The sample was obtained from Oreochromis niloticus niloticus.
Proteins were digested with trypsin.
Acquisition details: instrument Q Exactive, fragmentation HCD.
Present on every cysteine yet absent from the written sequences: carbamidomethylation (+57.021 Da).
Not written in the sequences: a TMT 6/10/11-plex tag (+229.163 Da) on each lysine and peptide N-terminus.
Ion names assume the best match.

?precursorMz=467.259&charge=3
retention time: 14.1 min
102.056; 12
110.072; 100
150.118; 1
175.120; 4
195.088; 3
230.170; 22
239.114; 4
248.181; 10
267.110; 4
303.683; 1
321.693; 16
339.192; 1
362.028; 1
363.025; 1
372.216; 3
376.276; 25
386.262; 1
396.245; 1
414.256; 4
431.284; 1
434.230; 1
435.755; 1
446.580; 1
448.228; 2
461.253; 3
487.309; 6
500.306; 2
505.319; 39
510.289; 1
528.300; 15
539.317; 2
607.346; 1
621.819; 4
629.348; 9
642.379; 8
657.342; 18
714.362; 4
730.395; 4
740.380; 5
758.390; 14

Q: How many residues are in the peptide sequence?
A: It has 8 residues.

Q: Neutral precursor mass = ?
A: The neutral mass is 1398.755 Da, from (m/z − 1.00728) × 3.

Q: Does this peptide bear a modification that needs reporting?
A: No.

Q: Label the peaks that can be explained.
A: 376.276 [y1], 505.319 [y2], 642.379 [y3], 321.693 [y3++], 372.216 [y4++], 414.256 [b2], 528.300 [b3], 657.342 [b4], 758.390 [b5], 448.228 [b6++], 487.309 [y2-H2O], 396.245 [b2-H2O], 510.289 [b3-H2O], 740.380 [b5-H2O], 386.262 [a2], 500.306 [a3], 629.348 [a4], 730.395 [a5], 461.253 [parent-H2O+++], 239.114 [int. TH], 267.110 [int. HE], 102.056 [immonium E], 110.072 [immonium H], 230.170 [whole tag]

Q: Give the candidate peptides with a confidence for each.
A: PSNETHEK
Certainty: secure, 99%

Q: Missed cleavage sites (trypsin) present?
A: None were missed.

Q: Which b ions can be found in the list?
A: b2, b3, b4, b5 and b6.

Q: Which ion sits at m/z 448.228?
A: m/z 448.228 is due to b6++, that is, the first 6 residues (PSNETH), charge 2+.